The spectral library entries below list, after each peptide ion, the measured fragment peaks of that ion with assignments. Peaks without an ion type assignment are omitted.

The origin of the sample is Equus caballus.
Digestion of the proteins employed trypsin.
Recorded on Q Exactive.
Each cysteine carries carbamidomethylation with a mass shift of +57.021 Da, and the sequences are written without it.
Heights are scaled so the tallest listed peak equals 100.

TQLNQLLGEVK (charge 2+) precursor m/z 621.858
101.071 18 Imm-Q
129.102 62 y1-H2O
130.086 26 y1-NH3
147.113 58 y1
202.119 5 a2
212.103 10 b2-H2O
230.114 100 b2
246.181 32 y2
300.155 8 internal LGE
343.197 5 b3
356.193 24 internal QLN
432.246 33 y4
469.276 9 internal LNQL
545.329 24 y5
658.414 20 y6
786.474 10 y7
900.516 24 y8
1013.599 24 y9
Reliability: 99%